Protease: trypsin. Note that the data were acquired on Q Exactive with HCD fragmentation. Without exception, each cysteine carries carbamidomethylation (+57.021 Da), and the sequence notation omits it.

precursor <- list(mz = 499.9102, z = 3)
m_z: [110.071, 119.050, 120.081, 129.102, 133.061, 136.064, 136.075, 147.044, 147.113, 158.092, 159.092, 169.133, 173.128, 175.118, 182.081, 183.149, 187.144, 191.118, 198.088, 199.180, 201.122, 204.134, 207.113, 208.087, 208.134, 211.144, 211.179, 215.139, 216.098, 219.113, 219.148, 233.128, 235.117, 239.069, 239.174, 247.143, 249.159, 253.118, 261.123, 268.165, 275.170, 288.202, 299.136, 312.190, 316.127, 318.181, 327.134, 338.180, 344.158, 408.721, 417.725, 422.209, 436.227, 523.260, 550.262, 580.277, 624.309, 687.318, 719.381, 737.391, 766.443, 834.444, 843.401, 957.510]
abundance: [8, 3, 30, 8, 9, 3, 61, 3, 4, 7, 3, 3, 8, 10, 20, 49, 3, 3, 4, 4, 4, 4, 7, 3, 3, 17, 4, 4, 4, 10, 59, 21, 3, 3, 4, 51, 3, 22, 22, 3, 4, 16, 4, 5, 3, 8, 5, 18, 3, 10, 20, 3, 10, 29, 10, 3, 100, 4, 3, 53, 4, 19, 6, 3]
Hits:
1) GSAYYLGVHPDYR	0.99
Modifications: none; Molecular formula: C69H96N18O20; Precursor error: +2.6 ppm; Matched intensity: 20%; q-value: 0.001; Observed mass: 1496.709 Da; Residues whose order the peaks leave open: G1-A3, Y4-L6, G7-V8
Ion assignments:
ion	m/z
imm Y	136.075
b10++	523.260
y2	338.180
y1	175.118
y4	550.262
imm H	110.071
y1-NH3	158.092
y7	843.401
b3	216.098
y5	687.318
b3-H2O	198.088
y5++	344.158
y7++	422.209